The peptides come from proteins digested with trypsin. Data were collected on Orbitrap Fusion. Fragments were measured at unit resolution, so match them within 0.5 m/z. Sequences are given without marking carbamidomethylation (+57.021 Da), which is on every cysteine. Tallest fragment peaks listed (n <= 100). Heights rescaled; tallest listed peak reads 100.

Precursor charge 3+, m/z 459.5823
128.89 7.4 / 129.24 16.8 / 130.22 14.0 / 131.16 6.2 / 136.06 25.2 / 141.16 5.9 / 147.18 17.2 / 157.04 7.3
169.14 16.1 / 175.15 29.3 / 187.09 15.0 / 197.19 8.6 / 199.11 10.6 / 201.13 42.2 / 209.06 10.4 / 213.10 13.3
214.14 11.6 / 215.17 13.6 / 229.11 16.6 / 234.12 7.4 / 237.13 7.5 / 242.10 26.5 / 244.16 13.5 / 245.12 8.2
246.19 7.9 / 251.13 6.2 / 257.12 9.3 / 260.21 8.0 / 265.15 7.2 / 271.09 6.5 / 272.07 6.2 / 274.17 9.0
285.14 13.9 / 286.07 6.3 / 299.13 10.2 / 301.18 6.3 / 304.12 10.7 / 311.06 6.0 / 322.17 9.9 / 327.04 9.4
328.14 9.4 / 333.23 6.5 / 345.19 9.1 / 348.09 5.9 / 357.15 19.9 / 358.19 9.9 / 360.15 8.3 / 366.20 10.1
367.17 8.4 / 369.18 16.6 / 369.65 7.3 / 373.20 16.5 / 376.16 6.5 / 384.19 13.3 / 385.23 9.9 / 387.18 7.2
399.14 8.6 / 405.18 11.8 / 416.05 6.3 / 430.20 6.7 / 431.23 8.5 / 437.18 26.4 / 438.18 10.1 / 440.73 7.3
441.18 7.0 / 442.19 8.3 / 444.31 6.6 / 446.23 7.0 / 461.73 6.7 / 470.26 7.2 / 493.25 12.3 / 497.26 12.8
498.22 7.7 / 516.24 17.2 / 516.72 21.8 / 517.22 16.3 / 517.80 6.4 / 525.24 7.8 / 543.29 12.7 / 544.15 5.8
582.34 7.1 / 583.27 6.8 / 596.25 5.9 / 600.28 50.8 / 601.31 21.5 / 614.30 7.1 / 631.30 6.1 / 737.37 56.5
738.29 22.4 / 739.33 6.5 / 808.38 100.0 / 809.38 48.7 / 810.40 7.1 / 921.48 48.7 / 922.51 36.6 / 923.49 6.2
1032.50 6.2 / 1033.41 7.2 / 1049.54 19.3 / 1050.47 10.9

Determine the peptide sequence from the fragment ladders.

The precursor appears at m/z 459.5823 with charge 3+; its neutral mass is 1375.725 Da.

y fragments, read from the C-terminus, starting with one water and one proton (19.018):
y1 175.15: +156.13 = R
y2 274.17: +99.02 = V
y3 437.18: +163.01 = Y
y4 600.28: +163.10 = Y
y5 737.37: +137.09 = H
y6 808.38: +71.01 = A
y7 921.48: +113.10 = L/I
y8 1049.54: +128.06 = K/Q
Between the last y ion and the whole peptide (MH+): 327.19 = an unresolved gap

From a start of one proton (1.007), the b ions read from the N-terminal end:
b2 215.17: +214.16 = possibly D + V, or L/I + T (order not shown)
b3 328.14: +112.97 = L/I

Sequence with mass gaps: {214.16}L(K/Q)LAHYYVR. Each L may be isoleucine.

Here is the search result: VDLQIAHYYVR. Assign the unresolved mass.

Gap 214.16 -> VD (214.095)
The whole peptide comes to 1375.725 Da, against 1375.725 measured.

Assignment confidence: near certain, 99%
Identified fragments:
m/z 136.06: imm(Y)
m/z 157.04: y1-H2O
m/z 175.15: y1
m/z 187.09: a2
m/z 215.17: b2
m/z 257.12: y2-NH3
m/z 274.17: y2
m/z 285.14: b5(2+)
m/z 328.14: b3
m/z 369.18: y5(2+)
m/z 405.18: y6(2+)
m/z 437.18: y3
m/z 525.24: y8(2+)
m/z 543.29: b9-H2O(2+)
m/z 600.28: y4
m/z 601.31: y4 M+1
m/z 737.37: y5
m/z 738.29: y5 M+1
m/z 808.38: y6
m/z 809.38: y6 M+1
m/z 921.48: y7
m/z 922.51: y7 M+1
m/z 1032.50: y8-NH3
m/z 1049.54: y8
m/z 1050.47: y8 M+1